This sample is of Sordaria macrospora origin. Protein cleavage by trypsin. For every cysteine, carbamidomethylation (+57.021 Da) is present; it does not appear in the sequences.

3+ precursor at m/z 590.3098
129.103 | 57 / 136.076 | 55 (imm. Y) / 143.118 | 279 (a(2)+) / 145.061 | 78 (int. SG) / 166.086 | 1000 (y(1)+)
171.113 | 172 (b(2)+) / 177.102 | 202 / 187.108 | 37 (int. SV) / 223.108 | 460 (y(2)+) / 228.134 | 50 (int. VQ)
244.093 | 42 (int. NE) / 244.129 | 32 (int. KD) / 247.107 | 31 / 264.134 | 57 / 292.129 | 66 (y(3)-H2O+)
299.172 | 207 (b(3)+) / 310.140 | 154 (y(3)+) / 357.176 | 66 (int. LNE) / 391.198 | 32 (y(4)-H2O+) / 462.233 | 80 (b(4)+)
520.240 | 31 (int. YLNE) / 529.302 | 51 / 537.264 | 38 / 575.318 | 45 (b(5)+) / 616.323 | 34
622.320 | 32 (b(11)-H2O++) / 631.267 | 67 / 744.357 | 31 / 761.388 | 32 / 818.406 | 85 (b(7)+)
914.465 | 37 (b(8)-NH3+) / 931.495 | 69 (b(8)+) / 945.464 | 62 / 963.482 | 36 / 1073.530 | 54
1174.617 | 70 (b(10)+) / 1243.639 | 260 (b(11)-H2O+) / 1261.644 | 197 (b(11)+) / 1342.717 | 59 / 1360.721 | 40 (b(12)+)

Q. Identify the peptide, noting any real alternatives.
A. {"AVQYLNEIKDSVVSGF": "99%"}

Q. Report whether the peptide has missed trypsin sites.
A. Missed after K9; count 1.